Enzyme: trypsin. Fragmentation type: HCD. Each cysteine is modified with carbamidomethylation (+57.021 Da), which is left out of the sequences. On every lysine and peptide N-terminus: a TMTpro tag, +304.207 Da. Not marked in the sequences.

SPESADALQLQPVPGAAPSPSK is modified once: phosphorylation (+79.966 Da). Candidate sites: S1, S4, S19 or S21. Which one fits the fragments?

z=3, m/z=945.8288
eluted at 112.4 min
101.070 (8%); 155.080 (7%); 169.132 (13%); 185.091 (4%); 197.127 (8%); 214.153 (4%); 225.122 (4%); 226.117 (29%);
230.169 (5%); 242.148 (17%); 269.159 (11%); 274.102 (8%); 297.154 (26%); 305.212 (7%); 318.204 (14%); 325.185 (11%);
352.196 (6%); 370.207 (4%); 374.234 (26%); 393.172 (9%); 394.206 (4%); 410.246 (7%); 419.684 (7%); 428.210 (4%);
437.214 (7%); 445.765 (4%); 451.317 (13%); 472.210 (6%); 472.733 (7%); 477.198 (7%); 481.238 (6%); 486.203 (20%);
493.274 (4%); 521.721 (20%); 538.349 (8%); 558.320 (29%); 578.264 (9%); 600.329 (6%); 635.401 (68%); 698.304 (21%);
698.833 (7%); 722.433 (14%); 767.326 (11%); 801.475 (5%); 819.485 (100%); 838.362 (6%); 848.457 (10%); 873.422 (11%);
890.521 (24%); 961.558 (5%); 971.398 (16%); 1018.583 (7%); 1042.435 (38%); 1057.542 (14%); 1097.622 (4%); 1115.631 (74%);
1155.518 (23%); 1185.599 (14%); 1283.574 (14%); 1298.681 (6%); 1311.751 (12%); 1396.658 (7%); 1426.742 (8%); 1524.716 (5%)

The location is S1: S[+79.9663]PESADALQLQPVPGAAPSPSK. b1 at 472.210 and b3 at 698.304 can be matched with the modification on S1, but not with it on S4. For y5 at 819.485, b7 at 1042.435 and y9 at 1115.631, S1 gives a match and placement on S19 gives none. The ions y3 at 635.401, y5 at 819.485 and y9 at 1115.631 fit S1 and not S21.

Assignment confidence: confident, 99%
Peak annotations:
819.485 y5
1115.631 y9
635.401 y3
1042.435 b7
226.117 int(QP)
558.320 y9++
297.154 int(PGAA)
890.521 y6
1155.518 b8
698.304 b3
242.148 int(LQ)
971.398 b6
318.204 y3++
1057.542 b8-H3PO4
722.433 y4
1185.599 b9-H3PO4
1283.574 b9
451.317 y1
169.132 int(PV-CO)
1311.751 y11
767.326 b4-H2O
873.422 b6-H3PO4
325.185 int(QPV)
274.102 int(SAD)
197.127 int(PV)
101.070 Imm-Q
538.349 y2
1426.742 b11-H3PO4
1396.658 b10
305.212 whole tag
410.246 y5++
155.080 int(PG)
1018.583 y8
1298.681 b10-H3PO4
472.210 b1
600.329 b3-H3PO4
838.362 b5-H2O
481.238 int(PGAAPS)
961.558 y7
801.475 y5-H2O
1524.716 b11
394.206 int(PGAAP)
428.210 int(DALQ)
185.091 int(PS)
445.765 y6++
493.274 int(PVPGAA)
214.153 int(LQ-CO)
370.207 int(QLQ)
1097.622 y9-H2O